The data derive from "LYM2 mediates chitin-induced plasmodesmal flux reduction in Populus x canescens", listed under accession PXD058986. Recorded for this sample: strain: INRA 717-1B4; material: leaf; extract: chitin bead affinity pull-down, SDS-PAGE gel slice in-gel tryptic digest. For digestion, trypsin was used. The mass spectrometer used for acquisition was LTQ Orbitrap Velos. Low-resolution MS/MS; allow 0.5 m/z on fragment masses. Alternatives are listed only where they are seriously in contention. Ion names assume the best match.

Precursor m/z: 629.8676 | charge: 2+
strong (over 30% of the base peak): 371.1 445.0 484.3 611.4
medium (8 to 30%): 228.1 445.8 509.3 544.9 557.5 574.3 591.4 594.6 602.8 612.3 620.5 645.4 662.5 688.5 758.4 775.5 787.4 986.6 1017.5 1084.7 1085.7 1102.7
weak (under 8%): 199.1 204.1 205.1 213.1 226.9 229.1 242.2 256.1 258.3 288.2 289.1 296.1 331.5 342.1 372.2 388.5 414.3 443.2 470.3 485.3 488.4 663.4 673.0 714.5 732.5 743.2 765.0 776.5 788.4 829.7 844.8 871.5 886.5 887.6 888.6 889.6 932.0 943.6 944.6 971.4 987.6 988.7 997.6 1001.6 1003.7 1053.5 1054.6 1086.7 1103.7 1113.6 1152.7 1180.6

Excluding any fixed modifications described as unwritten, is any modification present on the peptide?
Yes. To be listed: carbamidomethylation on the N-terminus.

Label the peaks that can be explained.
a2 at 228.1, b2 at 256.1, b3 at 371.1, b3 isotope at 372.2, y7^2 at 445.0, b4 at 484.3, b4 isotope at 485.3, y4-NH3 at 574.3, y4 at 591.4, y5-NH3 at 645.4, y5 at 662.5, y5 isotope at 663.4, y6-NH3 at 758.4, y6 at 775.5, y6 isotope at 776.5, y7-NH3 at 871.5, y7 at 888.6, y7 isotope at 889.6, y8-NH3 at 986.6, y8-NH3 isotope at 987.6, y8 at 1003.7, b9 at 1084.7, y9-NH3 at 1085.7, y9-NH3 isotope at 1086.7, y9 at 1102.7, y9 isotope at 1103.7

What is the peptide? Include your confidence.
  [+57.0215]-VVDLLAPYRR (90%)

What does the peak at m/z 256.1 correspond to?
The identity of the m/z 256.1 peak is b2: the first 2 residues (VV), charge 1+.

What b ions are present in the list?
b2, b3, b4 and b9.

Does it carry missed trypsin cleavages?
The missed-cleavage count is 1, with no cut after R9.